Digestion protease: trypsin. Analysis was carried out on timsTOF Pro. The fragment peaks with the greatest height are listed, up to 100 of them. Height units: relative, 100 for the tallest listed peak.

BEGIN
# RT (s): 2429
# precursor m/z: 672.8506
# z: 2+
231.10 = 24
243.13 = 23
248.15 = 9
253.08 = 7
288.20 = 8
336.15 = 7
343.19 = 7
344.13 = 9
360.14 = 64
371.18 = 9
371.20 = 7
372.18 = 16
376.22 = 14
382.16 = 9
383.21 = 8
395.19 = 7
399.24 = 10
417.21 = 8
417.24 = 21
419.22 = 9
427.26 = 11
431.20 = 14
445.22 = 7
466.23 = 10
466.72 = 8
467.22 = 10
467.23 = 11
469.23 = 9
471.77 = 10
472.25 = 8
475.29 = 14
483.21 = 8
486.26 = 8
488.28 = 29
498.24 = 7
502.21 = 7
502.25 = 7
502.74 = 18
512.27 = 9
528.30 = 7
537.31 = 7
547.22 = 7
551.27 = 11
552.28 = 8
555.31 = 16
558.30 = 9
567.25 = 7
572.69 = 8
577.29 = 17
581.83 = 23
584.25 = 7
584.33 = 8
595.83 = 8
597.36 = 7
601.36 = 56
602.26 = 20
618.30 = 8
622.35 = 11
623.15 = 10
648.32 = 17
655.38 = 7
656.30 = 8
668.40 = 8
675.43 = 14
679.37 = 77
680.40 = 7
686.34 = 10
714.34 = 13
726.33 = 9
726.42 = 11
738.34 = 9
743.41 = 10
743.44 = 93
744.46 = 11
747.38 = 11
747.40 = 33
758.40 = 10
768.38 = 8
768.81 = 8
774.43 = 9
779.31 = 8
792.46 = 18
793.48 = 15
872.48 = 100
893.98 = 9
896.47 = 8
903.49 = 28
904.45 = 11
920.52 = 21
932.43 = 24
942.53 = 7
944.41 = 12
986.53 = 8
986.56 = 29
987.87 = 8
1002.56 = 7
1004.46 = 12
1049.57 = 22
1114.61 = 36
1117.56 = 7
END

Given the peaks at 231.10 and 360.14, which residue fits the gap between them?
Difference 129.04, in line with glutamate (E) (residue mass 129.04).

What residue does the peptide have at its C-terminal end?
R = arginine.

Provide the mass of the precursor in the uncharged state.
The m/z less the proton mass (1.00728), all multiplied by 2, is 1343.687 Da.

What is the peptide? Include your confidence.
TEELEAALAELR
Probability correct: 99%

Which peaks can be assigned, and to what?
417.24 y3, 488.28 y4, 601.36 y5, 743.44 y7, 872.48 y8, 1114.61 y10, 231.10 b2, 360.14 b3, 602.26 b5, 399.24 y3-H2O, 584.33 y5-NH3, 655.38 y6-NH3, 726.42 y7-NH3, 584.25 b5-H2O, 726.33 b7-H2O, 427.26 internal LAEL

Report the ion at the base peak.
That's y8 at m/z 872.48, in other words the last 8 residues (EAALAELR), charge 1+.

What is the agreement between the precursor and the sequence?
The m/z should be 672.8539 in theory, so the error is -4.9 ppm.

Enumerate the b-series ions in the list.
b2, b3 and b5.